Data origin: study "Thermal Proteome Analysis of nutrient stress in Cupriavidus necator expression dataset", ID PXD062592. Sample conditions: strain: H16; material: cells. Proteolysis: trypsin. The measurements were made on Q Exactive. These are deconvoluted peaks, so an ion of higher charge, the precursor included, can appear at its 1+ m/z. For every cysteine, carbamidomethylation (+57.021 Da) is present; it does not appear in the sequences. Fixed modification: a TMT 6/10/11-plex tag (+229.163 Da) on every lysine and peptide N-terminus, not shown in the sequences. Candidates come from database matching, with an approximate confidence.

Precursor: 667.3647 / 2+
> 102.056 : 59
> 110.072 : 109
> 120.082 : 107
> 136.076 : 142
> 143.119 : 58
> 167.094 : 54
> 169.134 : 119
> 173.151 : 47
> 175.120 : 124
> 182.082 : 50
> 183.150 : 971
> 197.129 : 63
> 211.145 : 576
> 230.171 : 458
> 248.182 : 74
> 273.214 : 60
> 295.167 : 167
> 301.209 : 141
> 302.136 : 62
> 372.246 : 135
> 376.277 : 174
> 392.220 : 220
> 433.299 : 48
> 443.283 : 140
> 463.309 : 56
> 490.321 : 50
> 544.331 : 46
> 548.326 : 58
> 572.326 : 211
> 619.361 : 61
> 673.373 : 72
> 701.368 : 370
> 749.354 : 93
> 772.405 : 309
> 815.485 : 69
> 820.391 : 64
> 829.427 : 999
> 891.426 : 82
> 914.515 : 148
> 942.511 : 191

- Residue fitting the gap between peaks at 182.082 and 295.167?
  Subtraction gives 113.085, which matches the residue mass of leucine or isoleucine (L/I) (113.084).

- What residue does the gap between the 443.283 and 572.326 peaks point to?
  A gap of 129.043 fits glutamate (E), residue mass 129.043.

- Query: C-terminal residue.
  Tyrosine, i.e. Y.

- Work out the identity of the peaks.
  - imm(E), 102.06
- imm(Y), 136.08
- y1, 182.08
- internal LP-28, 183.15
- internal LP, 211.15
- intact tag, 230.17
- a1, 273.21
- y2, 295.17
- b1, 301.21
- b2, 372.25
- y3, 392.22
- b3, 443.28
- a4, 544.33
- b4, 572.33
- a5, 673.37
- b5, 701.37
- b6, 772.41
- b7, 829.43
- a8, 914.52
- b8, 942.51

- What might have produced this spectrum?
  AAAEEAGLPLY, probability 99%